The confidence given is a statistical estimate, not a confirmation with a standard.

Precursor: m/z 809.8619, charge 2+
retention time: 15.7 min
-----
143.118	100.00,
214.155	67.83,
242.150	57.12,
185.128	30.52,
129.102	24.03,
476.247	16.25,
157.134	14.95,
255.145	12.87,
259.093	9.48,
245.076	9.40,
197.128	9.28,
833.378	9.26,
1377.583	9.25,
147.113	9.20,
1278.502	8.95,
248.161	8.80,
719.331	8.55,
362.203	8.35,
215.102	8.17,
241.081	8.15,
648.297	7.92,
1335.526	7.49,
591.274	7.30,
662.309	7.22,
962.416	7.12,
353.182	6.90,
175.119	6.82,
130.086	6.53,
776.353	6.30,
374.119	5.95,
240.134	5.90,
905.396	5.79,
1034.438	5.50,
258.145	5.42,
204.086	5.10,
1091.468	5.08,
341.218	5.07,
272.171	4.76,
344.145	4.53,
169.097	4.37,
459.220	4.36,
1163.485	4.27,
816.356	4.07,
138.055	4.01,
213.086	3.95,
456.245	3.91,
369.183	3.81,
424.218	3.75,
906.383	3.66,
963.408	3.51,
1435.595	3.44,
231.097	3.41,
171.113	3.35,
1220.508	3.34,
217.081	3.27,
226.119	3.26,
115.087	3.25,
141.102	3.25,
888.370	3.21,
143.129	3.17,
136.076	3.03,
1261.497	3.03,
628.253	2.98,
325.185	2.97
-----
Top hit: [+57.0215]-LAVDEEENADNNTK
Reliability: 85%
Close rivals: none found
Modifications: carbamidomethylation on the N-terminus
Formula: C64H103N19O30
Monoisotopic mass: 1617.7118 Da
Matched intensity: 67%
Neutral mass: 1617.709 Da
Order taken from the database: none
Assignments:
mz,ion
143.118,a1
214.155,a2
242.150,b2
129.102,y1-H2O
476.247,y4
259.093,internal EE
245.076,internal DE
1377.583,y12
147.113,y1
1278.502,y11
248.161,y2
362.203,y3
215.102,internal VD
241.081,internal EE-H2O
591.274,y5
662.309,y6
130.086,y1-NH3
776.353,y7
374.119,internal DEE
905.396,y8
1034.438,y9
341.218,b3
344.145,internal VDE
459.220,y4-NH3
1163.485,y10
456.245,b4
231.097,internal EE-CO
171.113,b1
217.081,internal DE-CO
888.370,y8-NH3

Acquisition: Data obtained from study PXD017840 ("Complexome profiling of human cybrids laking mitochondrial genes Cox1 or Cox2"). The biological material was derived from Homo sapiens. Protease: trypsin. The fragmentation method was HCD, and the measurements were made on Q Exactive.